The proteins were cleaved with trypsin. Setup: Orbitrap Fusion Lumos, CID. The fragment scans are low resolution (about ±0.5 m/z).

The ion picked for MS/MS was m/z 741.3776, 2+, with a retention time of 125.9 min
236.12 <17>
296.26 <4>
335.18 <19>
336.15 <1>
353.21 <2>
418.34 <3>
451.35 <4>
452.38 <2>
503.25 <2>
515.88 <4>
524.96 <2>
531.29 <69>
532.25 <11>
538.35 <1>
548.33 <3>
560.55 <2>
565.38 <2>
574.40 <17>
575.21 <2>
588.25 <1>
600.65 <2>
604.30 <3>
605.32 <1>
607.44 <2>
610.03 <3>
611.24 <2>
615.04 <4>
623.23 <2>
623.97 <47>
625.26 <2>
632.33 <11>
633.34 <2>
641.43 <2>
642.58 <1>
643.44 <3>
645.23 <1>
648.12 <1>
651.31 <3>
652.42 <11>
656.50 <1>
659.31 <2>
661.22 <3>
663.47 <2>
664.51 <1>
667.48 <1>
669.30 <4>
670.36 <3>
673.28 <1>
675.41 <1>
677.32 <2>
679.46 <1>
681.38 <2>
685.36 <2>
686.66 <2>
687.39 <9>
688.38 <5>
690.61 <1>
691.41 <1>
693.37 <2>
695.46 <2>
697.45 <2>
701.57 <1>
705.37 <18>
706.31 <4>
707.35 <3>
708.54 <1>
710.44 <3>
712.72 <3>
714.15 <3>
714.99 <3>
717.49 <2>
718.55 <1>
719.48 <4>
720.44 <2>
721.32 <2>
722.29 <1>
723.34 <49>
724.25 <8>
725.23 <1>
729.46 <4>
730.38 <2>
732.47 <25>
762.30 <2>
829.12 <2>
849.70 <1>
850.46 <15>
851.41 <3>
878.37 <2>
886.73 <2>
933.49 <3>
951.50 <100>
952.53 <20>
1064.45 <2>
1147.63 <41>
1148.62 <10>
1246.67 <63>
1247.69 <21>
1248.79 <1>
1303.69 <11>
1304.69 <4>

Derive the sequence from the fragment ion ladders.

Given a precursor m/z of 741.3776 and a charge of 2+, the neutral mass equals 1480.741 Da.

Start at 19.018 (water plus a proton) and follow the y series from the C-terminus:
y2 236.12: +217.10 = possibly C(+57.02) + G
y3 335.18: +99.06 = V
y5 531.29: +196.11 = possibly P + V
y6 632.33: +101.04 = T
y8 878.37: +246.04 = possibly D + M, or F + V, or M(+15.99) + V
y9 1064.45: +186.08 = W
Remaining mass between the last y ion and MH+: 417.30 = L/I with the terminal +304.21

b series, read from the N-terminus, beginning at a proton (1.007):
b1 418.34: +417.33 = L/I with the terminal +304.21
b2 604.30: +185.96 = W
b3 719.48: +115.18 = D
b4 850.46: +130.98 = M
b5 951.50: +101.04 = T
b7 1147.63: +196.13 = possibly P + V
b8 1246.67: +99.04 = V
b9 1303.69: +57.02 = G
MH+ - H2O - last b ion: 160.05 = C(+57.02)

These singly charged ions give only part of the sequence: [+304.2071]-LWDMT[196.13]VGC[+57.0215]. L = Leu or Ile.

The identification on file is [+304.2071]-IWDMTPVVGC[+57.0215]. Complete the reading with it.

The gap of 196.13 is PV, calculated 196.121.
Whole peptide: calculated 1480.738 Da, measured 1480.741.

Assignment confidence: 99%
Fragment ions:
236.12,y2
335.18,y3
418.34,b1
531.29,y5
532.25,y5 M+1
604.30,b2
632.33,y6
633.34,y6 M+1
719.48,b3
720.44,b3 M+1
732.47,p-H2O++
850.46,b4
851.41,b4 M+1
878.37,y8
933.49,b5-H2O
951.50,b5
952.53,b5 M+1
1064.45,y9
1147.63,b7
1148.62,b7 M+1
1246.67,b8
1247.69,b8 M+1
1303.69,b9
1304.69,b9 M+1